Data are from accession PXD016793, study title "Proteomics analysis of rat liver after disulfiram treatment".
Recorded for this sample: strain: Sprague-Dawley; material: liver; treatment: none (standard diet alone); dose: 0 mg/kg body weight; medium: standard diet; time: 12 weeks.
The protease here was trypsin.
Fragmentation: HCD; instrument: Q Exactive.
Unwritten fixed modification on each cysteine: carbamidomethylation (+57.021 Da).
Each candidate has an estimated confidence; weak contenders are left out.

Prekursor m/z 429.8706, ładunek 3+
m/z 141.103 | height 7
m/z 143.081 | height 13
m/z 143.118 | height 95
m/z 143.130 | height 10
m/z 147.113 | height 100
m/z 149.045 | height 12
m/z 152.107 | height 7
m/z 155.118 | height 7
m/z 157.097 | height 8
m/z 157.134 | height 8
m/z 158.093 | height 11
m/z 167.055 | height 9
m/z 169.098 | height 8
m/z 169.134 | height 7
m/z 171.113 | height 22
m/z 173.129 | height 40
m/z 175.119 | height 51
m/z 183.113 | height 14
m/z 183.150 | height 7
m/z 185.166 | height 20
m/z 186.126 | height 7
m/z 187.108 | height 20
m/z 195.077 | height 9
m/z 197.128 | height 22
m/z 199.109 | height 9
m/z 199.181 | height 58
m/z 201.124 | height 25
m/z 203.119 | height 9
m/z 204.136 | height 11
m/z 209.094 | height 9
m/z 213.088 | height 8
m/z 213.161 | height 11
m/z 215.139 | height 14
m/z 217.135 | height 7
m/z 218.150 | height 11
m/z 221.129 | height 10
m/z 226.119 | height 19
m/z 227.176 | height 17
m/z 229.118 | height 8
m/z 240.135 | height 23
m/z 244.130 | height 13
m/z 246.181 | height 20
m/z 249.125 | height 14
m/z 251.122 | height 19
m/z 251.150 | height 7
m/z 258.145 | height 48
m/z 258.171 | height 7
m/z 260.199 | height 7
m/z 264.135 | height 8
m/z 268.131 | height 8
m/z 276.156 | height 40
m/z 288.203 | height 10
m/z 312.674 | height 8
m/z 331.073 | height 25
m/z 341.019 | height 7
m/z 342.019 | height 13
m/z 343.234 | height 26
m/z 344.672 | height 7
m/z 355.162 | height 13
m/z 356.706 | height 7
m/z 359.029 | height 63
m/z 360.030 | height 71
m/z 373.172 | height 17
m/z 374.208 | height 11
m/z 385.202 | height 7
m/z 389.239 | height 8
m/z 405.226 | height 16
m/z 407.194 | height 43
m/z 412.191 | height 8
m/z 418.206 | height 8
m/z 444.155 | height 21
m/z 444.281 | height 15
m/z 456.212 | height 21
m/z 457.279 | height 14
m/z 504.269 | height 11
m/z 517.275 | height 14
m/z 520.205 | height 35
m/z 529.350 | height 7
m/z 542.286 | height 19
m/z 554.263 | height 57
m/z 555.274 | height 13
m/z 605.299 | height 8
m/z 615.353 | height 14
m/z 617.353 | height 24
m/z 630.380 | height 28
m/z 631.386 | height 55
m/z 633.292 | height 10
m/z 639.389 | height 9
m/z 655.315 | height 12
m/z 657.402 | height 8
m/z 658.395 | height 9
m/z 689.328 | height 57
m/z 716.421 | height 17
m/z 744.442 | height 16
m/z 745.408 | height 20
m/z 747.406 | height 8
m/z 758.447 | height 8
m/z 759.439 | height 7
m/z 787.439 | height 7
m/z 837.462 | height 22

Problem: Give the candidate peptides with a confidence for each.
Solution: DKEM[+15.9949]LTFMEK
Chance of being right: 99%
Runners-up: none

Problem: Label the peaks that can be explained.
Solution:
m/z 147.113: y1
m/z 276.156: y2
m/z 407.194: y3
m/z 554.263: y4
m/z 655.315: y5
m/z 244.130: b2
m/z 373.172: b3
m/z 520.205: b4
m/z 633.292: b5
m/z 258.145: y2-H2O
m/z 226.119: b2-H2O
m/z 355.162: b3-H2O
m/z 456.212: b4-CH4SO
m/z 605.299: a5
Another precursor seems to contribute: AAVLDLEK [z=2] - b2 143.081, y3 389.239, y4 504.269, y5 617.353, y6 716.421